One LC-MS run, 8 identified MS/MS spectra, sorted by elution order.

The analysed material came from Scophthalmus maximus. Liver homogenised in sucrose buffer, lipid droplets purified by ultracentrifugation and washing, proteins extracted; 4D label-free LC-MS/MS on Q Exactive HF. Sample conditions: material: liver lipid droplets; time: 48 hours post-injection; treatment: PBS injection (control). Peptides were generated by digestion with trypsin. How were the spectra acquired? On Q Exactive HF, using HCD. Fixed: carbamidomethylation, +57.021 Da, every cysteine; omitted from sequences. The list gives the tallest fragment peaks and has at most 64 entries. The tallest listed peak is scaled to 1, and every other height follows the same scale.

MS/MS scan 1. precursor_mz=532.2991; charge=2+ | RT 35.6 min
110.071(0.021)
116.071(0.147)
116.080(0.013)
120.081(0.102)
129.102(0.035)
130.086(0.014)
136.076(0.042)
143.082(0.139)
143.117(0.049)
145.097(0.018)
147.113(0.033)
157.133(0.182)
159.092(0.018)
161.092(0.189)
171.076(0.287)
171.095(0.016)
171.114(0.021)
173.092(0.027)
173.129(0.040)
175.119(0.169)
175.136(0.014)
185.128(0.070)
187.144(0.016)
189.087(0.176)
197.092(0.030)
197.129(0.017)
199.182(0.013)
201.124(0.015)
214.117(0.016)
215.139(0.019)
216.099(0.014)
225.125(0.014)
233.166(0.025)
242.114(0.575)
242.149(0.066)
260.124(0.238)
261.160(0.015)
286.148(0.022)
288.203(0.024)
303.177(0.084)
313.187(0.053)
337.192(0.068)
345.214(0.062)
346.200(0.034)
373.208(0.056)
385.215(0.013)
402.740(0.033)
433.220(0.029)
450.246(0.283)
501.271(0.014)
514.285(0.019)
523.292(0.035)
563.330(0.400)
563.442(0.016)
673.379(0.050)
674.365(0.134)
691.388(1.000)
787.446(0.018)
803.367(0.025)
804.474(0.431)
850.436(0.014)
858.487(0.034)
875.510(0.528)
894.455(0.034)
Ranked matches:
  STAIQLFQR (confidence 0.99)
Order not shown by the fragments: S1-T2
Annotated peaks: 120.081 = imm(F) | 145.097 = int TA-28 | 157.133 = int AI-28 | 161.092 = a2 | 171.076 = b2-18 | 173.092 = int TA | 175.119 = y1 | 185.128 = int AI | 189.087 = b2 | 233.166 = int LF-28 | 242.114 = b3-18 | 242.149 = int IQ | 260.124 = b3 | 261.160 = int LF | 286.148 = y2-17 | 303.177 = y2 | 313.187 = int AIQ | 345.214 = a4 | 346.200 = y5(2+) | 373.208 = b4 | 402.740 = y6(2+) | 433.220 = y3-17 | 450.246 = y3 | 501.271 = b5 | 523.292 = precursor-18(2+) | 563.330 = y4 | 674.365 = y5-17 | 691.388 = y5 | 787.446 = y6-17 | 804.474 = y6 | 858.487 = y7-17 | 875.510 = y7

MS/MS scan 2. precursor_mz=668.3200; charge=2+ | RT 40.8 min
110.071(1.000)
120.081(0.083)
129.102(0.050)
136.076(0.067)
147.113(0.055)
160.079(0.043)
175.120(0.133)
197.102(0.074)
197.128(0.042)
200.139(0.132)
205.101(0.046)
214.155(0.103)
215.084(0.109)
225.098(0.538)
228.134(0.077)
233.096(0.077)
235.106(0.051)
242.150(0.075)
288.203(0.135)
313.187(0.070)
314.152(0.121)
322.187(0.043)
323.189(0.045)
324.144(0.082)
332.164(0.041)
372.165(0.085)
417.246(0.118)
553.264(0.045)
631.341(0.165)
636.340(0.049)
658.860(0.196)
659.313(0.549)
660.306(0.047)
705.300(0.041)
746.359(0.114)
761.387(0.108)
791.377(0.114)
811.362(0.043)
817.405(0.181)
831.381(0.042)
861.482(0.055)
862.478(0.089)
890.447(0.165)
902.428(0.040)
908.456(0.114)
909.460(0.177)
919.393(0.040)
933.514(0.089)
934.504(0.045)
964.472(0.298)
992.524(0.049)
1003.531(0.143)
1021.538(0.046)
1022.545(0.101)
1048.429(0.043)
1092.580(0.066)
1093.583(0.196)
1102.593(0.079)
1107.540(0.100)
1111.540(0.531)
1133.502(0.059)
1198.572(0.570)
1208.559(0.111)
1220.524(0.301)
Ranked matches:
  HSFFADVDELR (confidence 0.99)
Protein's organism: Scophthalmus maximus
Order not shown by the fragments: A5-D6, V7-D8
Annotated peaks: 110.071 = imm(H) | 120.081 = imm(F) | 175.120 = y1 | 197.102 = a2 | 225.098 = b2 | 235.106 = int SF | 288.203 = y2 | 372.165 = b3 | 417.246 = y3 | 631.341 = y5 | 659.313 = precursor-18(2+) | 705.300 = b6 | 817.405 = y7 | 919.393 = b8 | 964.472 = y8 | 1048.429 = b9 | 1111.540 = y9 | 1198.572 = y10
Probably mixed in: QLALFNTNSAVR (2+), giving 242.150 = b2 | 313.187 = b3 | 761.387 = y7 | 908.456 = y8 | 1021.538 = y9 | 1092.580 = y10

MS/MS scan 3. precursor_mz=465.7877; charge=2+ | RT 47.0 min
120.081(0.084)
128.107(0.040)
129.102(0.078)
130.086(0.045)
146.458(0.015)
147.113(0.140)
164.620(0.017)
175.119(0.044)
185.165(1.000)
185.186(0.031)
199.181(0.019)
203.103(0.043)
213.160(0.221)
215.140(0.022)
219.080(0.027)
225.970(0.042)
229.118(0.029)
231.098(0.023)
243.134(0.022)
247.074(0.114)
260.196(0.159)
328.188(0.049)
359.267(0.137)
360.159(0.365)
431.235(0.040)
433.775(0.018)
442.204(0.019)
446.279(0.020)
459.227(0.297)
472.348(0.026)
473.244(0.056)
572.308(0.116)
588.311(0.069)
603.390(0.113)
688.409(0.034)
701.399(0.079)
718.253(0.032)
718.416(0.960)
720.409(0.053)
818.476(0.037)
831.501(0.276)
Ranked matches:
  VIDMIVIK (confidence 0.99)
Order not shown by the fragments: none
Annotated peaks: 129.102 = y1-18 | 130.086 = y1-17 | 147.113 = y1 | 185.165 = a2 | 213.160 = b2 | 219.080 = int DM-28 | 229.118 = int ID | 247.074 = int DM | 260.196 = y2 | 328.188 = b3 | 359.267 = y3 | 360.159 = int IDM | 431.235 = a4 | 459.227 = b4 | 472.348 = y4 | 473.244 = int IDMI | 572.308 = b5 | 603.390 = y5 | 718.416 = y6 | 831.501 = y7

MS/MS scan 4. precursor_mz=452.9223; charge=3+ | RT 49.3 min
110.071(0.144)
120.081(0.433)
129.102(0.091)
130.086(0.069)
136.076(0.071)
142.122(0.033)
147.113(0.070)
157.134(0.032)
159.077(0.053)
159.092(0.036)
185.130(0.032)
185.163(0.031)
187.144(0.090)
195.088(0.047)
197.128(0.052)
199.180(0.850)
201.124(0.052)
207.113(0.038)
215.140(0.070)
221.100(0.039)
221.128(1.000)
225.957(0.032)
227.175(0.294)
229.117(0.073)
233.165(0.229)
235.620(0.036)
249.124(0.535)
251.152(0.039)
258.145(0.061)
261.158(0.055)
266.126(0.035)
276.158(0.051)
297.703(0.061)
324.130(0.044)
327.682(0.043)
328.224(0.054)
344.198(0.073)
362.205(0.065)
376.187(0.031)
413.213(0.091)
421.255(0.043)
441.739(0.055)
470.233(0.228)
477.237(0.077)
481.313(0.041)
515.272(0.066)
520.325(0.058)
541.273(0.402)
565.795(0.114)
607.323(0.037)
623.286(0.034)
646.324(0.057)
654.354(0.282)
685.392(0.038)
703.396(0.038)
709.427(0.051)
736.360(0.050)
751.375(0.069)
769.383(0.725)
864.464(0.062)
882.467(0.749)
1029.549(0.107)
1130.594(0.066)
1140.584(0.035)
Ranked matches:
  IITFIDLAGHEK (confidence 0.99)
Order not shown by the fragments: none
Annotated peaks: 110.071 = imm(H) | 120.081 = imm(F) | 129.102 = y1-18 | 130.086 = y1-17 | 147.113 = y1 | 157.134 = int LA-28 | 185.130 = int LA | 187.144 = int IT-28 | 195.088 = int GH | 197.128 = int IT-18 | 199.180 = a2 | 201.124 = int ID-28 | 207.113 = y3(2+) | 215.140 = int IT | 221.128 = int TF-28 | 227.175 = b2 | 229.117 = int ID | 233.165 = int FI-28 | 235.620 = y4(2+) | 249.124 = int TF | 258.145 = y2-18 | 261.158 = int FI | 266.126 = int AGH | 276.158 = y2 | 324.130 = int GHE | 327.682 = y6(2+) | 328.224 = b3 | 344.198 = int ITF-18 | 362.205 = int ITF | 376.187 = y7-18(2+) | 413.213 = y3 | 441.739 = y8(2+) | 470.233 = y4 | 477.237 = int TFID | 515.272 = y9(2+) | 541.273 = y5 | 565.795 = y10(2+) | 654.354 = y6 | 685.392 = b6-18 | 703.396 = b6 | 751.375 = y7-18 | 769.383 = y7 | 864.464 = y8-18 | 882.467 = y8 | 1029.549 = y9 | 1130.594 = y10

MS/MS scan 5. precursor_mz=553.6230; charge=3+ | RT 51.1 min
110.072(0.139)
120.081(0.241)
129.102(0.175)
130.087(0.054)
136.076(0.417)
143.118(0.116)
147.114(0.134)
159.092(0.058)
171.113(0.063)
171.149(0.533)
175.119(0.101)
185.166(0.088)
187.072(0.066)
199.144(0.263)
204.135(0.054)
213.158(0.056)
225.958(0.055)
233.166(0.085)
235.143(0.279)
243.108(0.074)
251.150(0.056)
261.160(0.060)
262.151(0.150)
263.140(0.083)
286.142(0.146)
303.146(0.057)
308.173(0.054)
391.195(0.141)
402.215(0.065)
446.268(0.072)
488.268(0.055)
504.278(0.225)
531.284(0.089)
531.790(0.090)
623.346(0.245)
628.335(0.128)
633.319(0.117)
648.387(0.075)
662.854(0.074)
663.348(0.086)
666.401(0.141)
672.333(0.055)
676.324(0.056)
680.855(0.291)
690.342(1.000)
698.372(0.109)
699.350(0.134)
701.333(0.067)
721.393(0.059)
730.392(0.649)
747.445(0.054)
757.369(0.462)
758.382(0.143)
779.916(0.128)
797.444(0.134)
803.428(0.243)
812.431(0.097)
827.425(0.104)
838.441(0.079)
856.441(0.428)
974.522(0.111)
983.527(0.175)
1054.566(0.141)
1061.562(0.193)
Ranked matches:
  KQELEEVLGELESR (confidence 0.99)
Order not shown by the fragments: K1-E5
Annotated peaks: 120.081 = b2-18(2+) | 175.119 = y1 | 262.151 = y2 | 391.195 = y3 | 402.215 = y7(2+) | 504.278 = y4 | 628.335 = b5 | 633.319 = y5 | 672.333 = y6-18 | 690.342 = y6 | 757.369 = b6 | 803.428 = y7 | 838.441 = b7-18 | 856.441 = b7
Probably mixed in: VYAGNVAWMHVLAAR (3+), giving 263.140 = b2 | 666.401 = y6 | 797.444 = y7 | 983.527 = y8 | 1054.566 = y9

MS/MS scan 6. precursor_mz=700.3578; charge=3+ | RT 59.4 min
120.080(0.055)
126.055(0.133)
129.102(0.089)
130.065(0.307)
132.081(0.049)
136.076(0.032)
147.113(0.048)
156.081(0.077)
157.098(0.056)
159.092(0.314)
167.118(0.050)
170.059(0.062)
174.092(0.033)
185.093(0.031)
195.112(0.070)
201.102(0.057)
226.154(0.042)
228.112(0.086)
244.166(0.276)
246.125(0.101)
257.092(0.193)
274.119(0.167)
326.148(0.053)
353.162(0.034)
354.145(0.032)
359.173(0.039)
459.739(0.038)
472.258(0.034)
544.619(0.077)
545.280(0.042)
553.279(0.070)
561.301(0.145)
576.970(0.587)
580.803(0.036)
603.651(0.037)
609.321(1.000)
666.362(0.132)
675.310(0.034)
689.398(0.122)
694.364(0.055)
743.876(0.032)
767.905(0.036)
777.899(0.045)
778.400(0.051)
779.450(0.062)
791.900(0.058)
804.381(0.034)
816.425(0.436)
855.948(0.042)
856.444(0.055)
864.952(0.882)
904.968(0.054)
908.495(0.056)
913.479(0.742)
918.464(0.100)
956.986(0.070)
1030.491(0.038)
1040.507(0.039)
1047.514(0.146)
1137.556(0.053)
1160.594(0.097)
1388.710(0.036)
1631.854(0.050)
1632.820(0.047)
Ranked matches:
  WSPPPFNILENDKGPYPK (confidence 0.99)
Order not shown by the fragments: N7-I8, N11-D12, G14-Y16
Annotated peaks: 120.080 = imm(F) | 129.102 = y1-18 | 136.076 = imm(Y) | 147.113 = y1 | 157.098 = int SP-28 | 159.092 = imm(W) | 167.118 = int PP-28 | 185.093 = int SP | 195.112 = int PP | 226.154 = y2-18 | 244.166 = y2 | 246.125 = a2 | 274.119 = b2 | 353.162 = b3-18 | 359.173 = int PFN | 459.739 = y8(2+) | 472.258 = int PFNI | 553.279 = int PPPFN | 561.301 = y5 | 576.970 = y15(3+) | 580.803 = y10(2+) | 609.321 = y16(3+) | 666.362 = int PPPFNI | 689.398 = y6 | 694.364 = y12(2+) | 767.905 = y13(2+) | 816.425 = y14(2+) | 855.948 = y15-18(2+) | 856.444 = y15-17(2+) | 864.952 = y15(2+) | 904.968 = y16-17(2+) | 913.479 = y16(2+) | 918.464 = y8 | 956.986 = y17(2+) | 1030.491 = y9-17 | 1047.514 = y9 | 1160.594 = y10 | 1631.854 = y14

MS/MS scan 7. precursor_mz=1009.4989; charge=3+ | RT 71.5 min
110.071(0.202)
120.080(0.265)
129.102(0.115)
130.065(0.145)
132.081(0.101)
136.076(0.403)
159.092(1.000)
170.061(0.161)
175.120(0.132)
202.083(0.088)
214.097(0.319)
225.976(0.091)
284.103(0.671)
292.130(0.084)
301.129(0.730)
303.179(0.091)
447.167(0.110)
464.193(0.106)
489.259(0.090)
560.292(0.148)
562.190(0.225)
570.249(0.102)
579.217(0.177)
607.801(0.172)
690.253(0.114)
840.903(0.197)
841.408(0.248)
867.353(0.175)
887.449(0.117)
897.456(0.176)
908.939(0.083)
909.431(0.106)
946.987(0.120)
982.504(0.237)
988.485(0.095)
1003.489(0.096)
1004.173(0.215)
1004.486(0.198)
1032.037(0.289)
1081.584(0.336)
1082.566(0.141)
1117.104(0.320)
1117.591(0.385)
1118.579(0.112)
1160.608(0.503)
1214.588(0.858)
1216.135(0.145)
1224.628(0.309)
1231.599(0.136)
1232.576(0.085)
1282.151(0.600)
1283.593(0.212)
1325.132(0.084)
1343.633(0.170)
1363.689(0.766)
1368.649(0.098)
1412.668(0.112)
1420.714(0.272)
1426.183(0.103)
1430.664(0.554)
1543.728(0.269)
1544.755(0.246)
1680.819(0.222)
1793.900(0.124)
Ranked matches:
  WNYDQSAVVAVLHLSEPTENNVAWQR (confidence 0.99)
Protein's organism: Scophthalmus maximus
Order not shown by the fragments: P17-E19, N20-V22
Annotated peaks: 110.071 = imm(H) | 136.076 = imm(Y) | 159.092 = imm(W) | 175.120 = y1 | 284.103 = b2-17 | 301.129 = b2 | 303.179 = y2 | 447.167 = b3-17 | 464.193 = b3 | 489.259 = y3 | 560.292 = y4 | 562.190 = b4-17 | 579.217 = b4 | 607.801 = y10(2+) | 690.253 = b5-17 | 840.903 = y14(2+) | 841.408 = y14(2+) 13C | 887.449 = y7 | 897.456 = y15(2+) | 946.987 = y16(2+) | 982.504 = y17(2+) | 1003.489 = precursor-18(3+) | 1032.037 = y18(2+) | 1081.584 = y19(2+) | 1117.104 = y20(2+) | 1160.608 = y21(2+) | 1214.588 = y10 | 1216.135 = y22-17(2+) | 1224.628 = y22(2+) | 1282.151 = y23(2+) | 1343.633 = y11 | 1363.689 = y24(2+) | 1412.668 = y12-18 | 1420.714 = y25(2+) | 1430.664 = y12 | 1543.728 = y13 | 1680.819 = y14 | 1793.900 = y15

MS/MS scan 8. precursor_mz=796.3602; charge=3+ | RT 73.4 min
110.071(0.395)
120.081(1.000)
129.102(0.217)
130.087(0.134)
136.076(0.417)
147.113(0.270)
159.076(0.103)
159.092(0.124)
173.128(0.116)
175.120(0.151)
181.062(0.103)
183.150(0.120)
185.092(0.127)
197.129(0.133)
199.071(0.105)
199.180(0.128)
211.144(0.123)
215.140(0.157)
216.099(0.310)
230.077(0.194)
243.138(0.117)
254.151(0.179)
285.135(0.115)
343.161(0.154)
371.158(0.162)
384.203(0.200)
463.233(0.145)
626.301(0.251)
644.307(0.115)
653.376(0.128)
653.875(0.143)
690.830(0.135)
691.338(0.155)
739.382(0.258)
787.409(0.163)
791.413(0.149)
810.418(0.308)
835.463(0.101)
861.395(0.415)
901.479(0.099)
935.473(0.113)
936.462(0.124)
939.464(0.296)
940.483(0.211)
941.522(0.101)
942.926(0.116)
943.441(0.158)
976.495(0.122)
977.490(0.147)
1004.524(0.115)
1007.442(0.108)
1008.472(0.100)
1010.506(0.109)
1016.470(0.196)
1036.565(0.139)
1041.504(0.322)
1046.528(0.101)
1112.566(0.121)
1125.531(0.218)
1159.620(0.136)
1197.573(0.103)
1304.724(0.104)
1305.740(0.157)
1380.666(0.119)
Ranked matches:
  GTITDAADFDPSADAEALYNAMK (confidence 0.90)
Order not shown by the fragments: G1-T2, I3-D10, P11-A13, N20-M22
Annotated peaks: 120.081 = imm(F) | 129.102 = y1-18 | 130.087 = y1-17 | 136.076 = imm(Y) | 147.113 = y1 | 159.076 = b2 | 254.151 = b3-18 | 371.158 = int DPSA | 463.233 = y4 | 626.301 = y5 | 690.830 = y13(2+) | 739.382 = y6 | 810.418 = y7 | 939.464 = y8 | 1007.442 = b10 | 1010.506 = y9 | 1125.531 = y10 | 1380.666 = y13